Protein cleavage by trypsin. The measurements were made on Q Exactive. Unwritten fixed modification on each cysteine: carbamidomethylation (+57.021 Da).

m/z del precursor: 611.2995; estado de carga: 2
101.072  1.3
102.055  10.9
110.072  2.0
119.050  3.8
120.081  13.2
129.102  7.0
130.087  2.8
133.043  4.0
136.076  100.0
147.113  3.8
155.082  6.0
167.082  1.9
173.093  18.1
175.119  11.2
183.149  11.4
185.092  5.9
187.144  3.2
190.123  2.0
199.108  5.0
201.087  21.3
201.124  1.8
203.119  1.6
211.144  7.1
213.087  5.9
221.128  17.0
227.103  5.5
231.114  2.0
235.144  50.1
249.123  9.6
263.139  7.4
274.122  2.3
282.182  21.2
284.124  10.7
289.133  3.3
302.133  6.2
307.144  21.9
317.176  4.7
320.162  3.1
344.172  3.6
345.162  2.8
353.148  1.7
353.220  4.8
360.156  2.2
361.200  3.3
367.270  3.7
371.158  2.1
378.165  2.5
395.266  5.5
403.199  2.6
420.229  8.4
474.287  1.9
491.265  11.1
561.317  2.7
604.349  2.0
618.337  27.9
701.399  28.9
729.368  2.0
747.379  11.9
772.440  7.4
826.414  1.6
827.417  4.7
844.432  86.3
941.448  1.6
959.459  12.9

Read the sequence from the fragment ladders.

Taking the precursor at m/z 611.2995 with its charge of 2+, we get a neutral mass of 1220.584 Da.

From a start of water plus a proton (19.018), the y ions read from the C-terminal end:
y1 175.119: +156.101 = R
y2 361.200: +186.081 = W
y3 474.287: +113.087 = L/I
y4 561.317: +87.030 = S
y5 618.337: +57.020 = G
y6 747.379: +129.042 = E
y7 844.432: +97.053 = P
y8 959.459: +115.027 = D
Step from the final y ion to the whole peptide (MH+): 262.13 = a gap (could be V + Y, in either order)

b ions: N-terminus first, starting mass one proton (1.007):
b2 263.139: +262.132 = a gap (could be V + Y, in either order)
b3 378.165: +115.026 = D

The steps fix [gap 262.132]DPEGSLWR, where a mass stands for residues that they leave open. Each L may be isoleucine.

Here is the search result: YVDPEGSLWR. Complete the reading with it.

- YV: calculated 262.132, observed 262.132
Total: 1220.583 Da calculated, 1220.584 Da from the precursor.

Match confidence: confident, 99%
Peaks accounted for:
102.055	imm(E)
136.076	imm(Y)
175.119	y(1)
185.092	internal-DP-CO
199.108	internal-PE-CO
201.124	internal-SL
213.087	internal-DP
227.103	internal-PE
235.144	a(2)
263.139	b(2)
284.124	internal-PEG
344.172	y(2)-NH3
360.156	b(3)-H2O
361.200	y(2)
371.158	internal-PEGS
378.165	b(3)
474.287	y(3)
561.317	y(4)
618.337	y(5)
729.368	y(6)-H2O
747.379	y(6)
826.414	y(7)-H2O
844.432	y(7)
941.448	y(8)-H2O
959.459	y(8)
Likely interfering peptide: AETFAPIALCK, charge 2, m/z 610.82; its peaks: y(1) 147.113, b(2) 201.087, b(3) 302.133, y(2) 307.144, y(3) 420.229, y(4) 491.265, y(5) 604.349, y(6) 701.399, y(7) 772.440